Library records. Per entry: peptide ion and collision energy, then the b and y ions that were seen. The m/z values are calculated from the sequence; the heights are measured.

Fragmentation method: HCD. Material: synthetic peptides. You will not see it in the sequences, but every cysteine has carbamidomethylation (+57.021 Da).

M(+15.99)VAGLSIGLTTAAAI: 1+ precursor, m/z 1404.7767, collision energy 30
* 247.111, int 43 b2
* 318.148, int 78 b3
* 375.170, int 57 b4
* 488.254, int 100 b5
* 575.286, int 61 b6
* 688.370, int 45 b7
* 745.391, int 72 b8

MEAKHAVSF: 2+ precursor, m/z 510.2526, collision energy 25
* 166.086, int 52 y1
* 253.118, int 100 y2
* 261.090, int 39 b2
* 332.127, int 7 b3
* 334.663, int 7 b6^2
* 352.187, int 5 y3
* 380.211, int 14 y7^2
* 384.197, int 36 b7^2
* 427.713, int 72 b8^2
* 444.732, int 12 y8^2
* 560.283, int 9 y5
* 668.318, int 28 b6
* 688.378, int 9 y6
* 759.415, int 62 y7
* 767.387, int 94 b7
* 854.419, int 20 b8
* 888.457, int 21 y8

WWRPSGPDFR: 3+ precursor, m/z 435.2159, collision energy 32
* 175.119, int 14 y1
* 219.111, int 1 y3^2
* 267.637, int 6 y4^2
* 296.148, int 1 y5^2
* 322.187, int 100 y2
* 339.664, int 1 y6^2
* 373.166, int 1 b2
* 388.190, int 3 y7^2
* 437.214, int 6 y3
* 466.241, int 11 y8^2
* 529.267, int 1 b3
* 534.267, int 4 y4
* 559.281, int 47 y9^2
* 565.264, int 1 b9^2
* 591.289, int 5 y5
* 678.321, int 5 y6
* 713.352, int 1 b5
* 770.373, int 2 b6
* 775.373, int 20 y7

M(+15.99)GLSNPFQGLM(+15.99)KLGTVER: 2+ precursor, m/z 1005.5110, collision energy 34
* 175.119, int 53 y1
* 205.064, int 58 b2
* 304.162, int 21 y2
* 318.148, int 79 b3
* 403.230, int 17 y3
* 405.180, int 24 b4
* 504.278, int 16 y4
* 519.223, int 11 b5
* 561.299, int 100 y5
* 674.383, int 47 y6
* 697.877, int 10 y12^2
* 746.403, int 57 y13^2
* 802.478, int 38 y7
* 803.424, int 15 y14^2
* 1119.619, int 45 y10
* 1394.746, int 11 y12
* 1491.799, int 68 y13

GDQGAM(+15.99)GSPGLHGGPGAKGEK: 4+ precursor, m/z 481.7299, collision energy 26
* 147.113, int 3 y1
* 173.056, int 17 b2
* 231.140, int 1 y4^2
* 276.155, int 1 y2
* 301.114, int 10 b3
* 313.167, int 4 y10^3
* 333.177, int 5 y3
* 343.695, int 2 y7^2
* 358.136, int 6 b4
* 369.868, int 1 y12^3
* 372.206, int 1 y8^2
* 400.717, int 7 y9^2
* 402.219, int 47 y13^3
* 429.173, int 4 b5
* 431.230, int 5 y14^3
* 450.237, int 15 y15^3
* 469.246, int 13 y10^2
* 499.249, int 44 y16^3
* 522.928, int 16 y17^3
* 525.788, int 2 y11^2
* 531.248, int 2 b18^3
* 541.935, int 13 y18^3
* 554.299, int 9 y12^2
* 576.208, int 2 b6
* 584.621, int 7 y19^3
* 602.825, int 100 y13^2
* 646.341, int 11 y14^2
* 674.852, int 67 y15^2
* 686.383, int 3 y7
* 743.405, int 2 y8
* 748.370, int 14 y16^2
* 800.426, int 8 y9
* 937.485, int 2 y10

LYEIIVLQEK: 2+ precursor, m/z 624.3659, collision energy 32
* 147.113, int 3 y1
* 276.155, int 12 y2
* 277.155, int 79 b2
* 365.229, int 1 y6^2
* 404.214, int 25 y3
* 406.197, int 67 b3
* 517.298, int 55 y4
* 519.281, int 15 b4
* 616.366, int 64 y5
* 632.365, int 3 b5
* 729.451, int 85 y6
* 731.434, int 1 b6
* 842.535, int 61 y7
* 971.577, int 100 y8
* 972.576, int 16 b8
* 1134.641, int 21 y9

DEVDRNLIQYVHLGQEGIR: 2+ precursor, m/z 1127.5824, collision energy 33
* 175.119, int 30 y1
* 245.077, int 8 b2
* 288.203, int 2 y2
* 344.145, int 3 b3
* 345.224, int 32 y3
* 474.267, int 4 y4
* 542.275, int 2 b9^2
* 602.326, int 2 y5
* 615.273, int 9 b5
* 659.347, int 15 y6
* 729.316, int 4 b6
* 741.870, int 8 b12^2
* 772.431, int 10 y7
* 798.412, int 2 b13^2
* 820.449, int 3 y14^2
* 826.923, int 1 b14^2
* 842.400, int 3 b7
* 890.952, int 7 b15^2
* 898.500, int 100 y15^2
* 909.490, int 18 y8
* 955.474, int 12 b16^2
* 955.484, int 12 b8
* 956.013, int 5 y16^2
* 983.984, int 6 b17^2
* 1005.548, int 34 y17^2
* 1008.559, int 10 y9
* 1040.526, int 3 b18^2
* 1070.069, int 77 y18^2
* 1083.543, int 6 b9
* 1171.622, int 9 y10
* 1246.606, int 4 b10
* 1299.680, int 8 y11
* 1345.675, int 6 b11
* 1412.765, int 3 y12
* 1482.734, int 3 b12

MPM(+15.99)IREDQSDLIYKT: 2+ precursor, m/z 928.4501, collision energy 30
* 248.160, int 63 y2
* 411.224, int 53 y3
* 509.228, int 4 b8^2
* 524.308, int 9 y4
* 610.258, int 100 b10^2
* 637.392, int 14 y5
* 666.800, int 67 b11^2
* 723.342, int 16 b12^2
* 752.419, int 4 y6
* 804.873, int 5 b13^2
* 814.403, int 5 y13^2
* 868.921, int 11 b14^2
* 889.391, int 17 b7
* 1017.449, int 5 b8
* 1104.481, int 4 b9
* 1219.508, int 35 b10
* 1332.592, int 43 b11
* 1445.676, int 70 b12
* 1608.740, int 28 b13

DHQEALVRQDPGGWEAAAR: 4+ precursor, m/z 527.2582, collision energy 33
* 127.050, int 2 b2^2
* 175.119, int 28 y1
* 246.156, int 16 y2
* 253.093, int 41 b2
* 317.193, int 34 y3
* 381.152, int 9 b3
* 388.230, int 100 y4
* 457.728, int 3 y9^2
* 475.246, int 7 b8^2
* 510.194, int 8 b4
* 517.273, int 77 y5
* 539.275, int 5 b9^2
* 581.231, int 8 b5
* 596.789, int 46 b10^2
* 597.280, int 33 b16^3
* 645.315, int 5 b11^2
* 673.826, int 11 b12^2
* 694.315, int 10 b6
* 702.337, int 53 b13^2
* 703.352, int 23 y6
* 760.374, int 6 y7
* 793.384, int 4 b7
* 795.376, int 11 b14^2
* 817.395, int 5 y8
* 914.448, int 4 y9
* 1192.571, int 5 b10

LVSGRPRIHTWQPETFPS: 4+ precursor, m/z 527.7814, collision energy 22
* 203.103, int 100 y2
* 213.160, int 3 b2
* 350.171, int 3 y3
* 357.213, int 1 b4
* 435.251, int 2 b11^3
* 477.937, int 14 b12^3
* 508.809, int 4 b9^2
* 510.288, int 7 b13^3
* 553.302, int 15 b14^3
* 559.333, int 2 b10^2
* 586.985, int 33 b15^3
* 636.008, int 3 b16^3
* 652.373, int 13 b11^2
* 677.314, int 3 y6
* 716.402, int 71 b12^2
* 829.450, int 22 b14^2
* 879.974, int 46 b15^2